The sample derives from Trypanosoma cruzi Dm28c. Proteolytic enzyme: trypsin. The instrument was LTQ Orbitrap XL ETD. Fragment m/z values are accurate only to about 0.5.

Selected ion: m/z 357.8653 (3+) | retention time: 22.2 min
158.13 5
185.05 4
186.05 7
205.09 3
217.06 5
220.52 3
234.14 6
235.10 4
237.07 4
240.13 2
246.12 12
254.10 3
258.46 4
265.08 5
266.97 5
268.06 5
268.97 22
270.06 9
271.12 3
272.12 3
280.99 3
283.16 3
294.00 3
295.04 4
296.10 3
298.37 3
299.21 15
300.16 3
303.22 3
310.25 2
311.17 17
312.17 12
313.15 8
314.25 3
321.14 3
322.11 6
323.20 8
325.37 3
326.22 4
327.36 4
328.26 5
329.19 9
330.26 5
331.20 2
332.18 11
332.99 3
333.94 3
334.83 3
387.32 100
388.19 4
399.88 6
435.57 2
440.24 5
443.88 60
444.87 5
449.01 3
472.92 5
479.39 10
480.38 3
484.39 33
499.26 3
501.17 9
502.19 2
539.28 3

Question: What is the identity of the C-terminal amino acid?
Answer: It is arginine (R).

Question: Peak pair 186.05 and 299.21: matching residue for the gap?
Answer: Between the peaks lies a gap of 113.16, matching leucine or isoleucine (L/I), for which the residue mass is 113.08.

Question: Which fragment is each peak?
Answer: y2 (303.22) | y4 (539.28) | y6 2+ (387.32) | y7 2+ (443.88) | y8 2+ (479.39) | b2 (186.05) | b3 (299.21)

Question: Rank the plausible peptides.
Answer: NAIPHVHQR
Confidence: secure

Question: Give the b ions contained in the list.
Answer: b2 and b3.

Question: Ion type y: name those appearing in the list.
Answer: y2, y4, y6, y7 and y8.

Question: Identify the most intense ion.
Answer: m/z 387.32, ion y6 2+, the last 6 residues (PHVHQR), charge 2+.

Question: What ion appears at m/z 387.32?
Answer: The identity of the m/z 387.32 peak is y6 2+: the last 6 residues (PHVHQR), charge 2+.